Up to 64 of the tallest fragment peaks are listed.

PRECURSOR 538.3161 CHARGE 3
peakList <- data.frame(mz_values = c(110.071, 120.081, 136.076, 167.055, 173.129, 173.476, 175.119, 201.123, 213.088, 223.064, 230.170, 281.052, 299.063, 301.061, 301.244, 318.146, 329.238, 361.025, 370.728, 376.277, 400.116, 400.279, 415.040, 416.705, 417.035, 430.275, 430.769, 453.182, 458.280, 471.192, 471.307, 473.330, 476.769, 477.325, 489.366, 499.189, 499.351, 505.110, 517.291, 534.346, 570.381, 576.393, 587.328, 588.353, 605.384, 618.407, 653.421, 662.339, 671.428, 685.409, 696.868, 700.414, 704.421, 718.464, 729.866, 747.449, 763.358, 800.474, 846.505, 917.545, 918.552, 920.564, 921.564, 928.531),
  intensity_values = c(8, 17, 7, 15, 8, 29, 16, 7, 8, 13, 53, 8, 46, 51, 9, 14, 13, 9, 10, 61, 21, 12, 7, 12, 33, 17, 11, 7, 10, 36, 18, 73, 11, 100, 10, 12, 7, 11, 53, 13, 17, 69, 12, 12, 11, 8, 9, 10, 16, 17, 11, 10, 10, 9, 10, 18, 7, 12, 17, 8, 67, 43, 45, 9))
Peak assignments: [(376.277, "y1 +K[+229.1629]"), (473.330, "y2 +P"), (588.353, "y3 +D"), (685.409, "y4 +P"), (329.238, "b1 +[+229.1629]-V"), (400.279, "b2 +A"), (471.307, "b3 +A"), (570.381, "b4 +V"), (671.428, "b5 +T"), (800.474, "b6 +E"), (928.531, "b7 +Q"), (653.421, "b5-H2O"), (301.244, "a1"), (230.170, "tag ion")]
Peptide: [+229.1629]-VAAVTEQPDPK[+229.1629]
How sure: 99%
Formula: C66[13C]8H123N15[15N]2O22
Calculated mass: 1611.9238 Da
Error: +1.7 ppm
From protein: Purple acid phosphatase (CHLRE_11g468500v5, A0A2K3D861)
Taxon: Chlamydomonas reinhardtii
Precursor neutral mass: 1611.926 Da

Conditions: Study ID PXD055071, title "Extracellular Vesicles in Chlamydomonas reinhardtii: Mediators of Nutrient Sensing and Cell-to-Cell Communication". Material from Chlamydomonas reinhardtii was analysed. Recorded for this sample: material: extracellular vesicles from culture medium. Protease for the digest: trypsin. Acquisition details: instrument Orbitrap Fusion, fragmentation HCD.